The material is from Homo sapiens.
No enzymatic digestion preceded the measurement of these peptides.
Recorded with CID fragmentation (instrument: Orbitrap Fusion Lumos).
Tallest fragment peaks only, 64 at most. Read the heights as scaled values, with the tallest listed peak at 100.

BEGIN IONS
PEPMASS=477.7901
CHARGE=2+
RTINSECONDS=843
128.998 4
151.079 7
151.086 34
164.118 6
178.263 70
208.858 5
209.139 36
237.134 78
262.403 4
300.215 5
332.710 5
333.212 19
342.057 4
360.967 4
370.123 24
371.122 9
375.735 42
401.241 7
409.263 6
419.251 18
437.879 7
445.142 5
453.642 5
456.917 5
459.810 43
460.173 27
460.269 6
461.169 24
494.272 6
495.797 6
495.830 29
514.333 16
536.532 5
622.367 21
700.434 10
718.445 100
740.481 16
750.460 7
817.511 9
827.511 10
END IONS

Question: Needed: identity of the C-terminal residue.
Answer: V = valine.

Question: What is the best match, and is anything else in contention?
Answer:
1) HVASVKKSV (prob. 99%)

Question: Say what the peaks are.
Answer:
* 333.212 = y3
* 718.445 = y7
* 817.511 = y8
* 409.263 = y8++
* 237.134 = b2
* 494.272 = b5
* 622.367 = b6
* 750.460 = b7
* 375.735 = b7++
* 419.251 = b8++
* 700.434 = y7-H2O
* 209.139 = a2

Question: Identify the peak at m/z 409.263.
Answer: The signal at m/z 409.263 is annotated y8++: the last 8 residues (VASVKKSV), charge 2+.

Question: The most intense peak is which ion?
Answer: Ion y7 is the peak at m/z 718.445: the last 7 residues (ASVKKSV), charge 1+.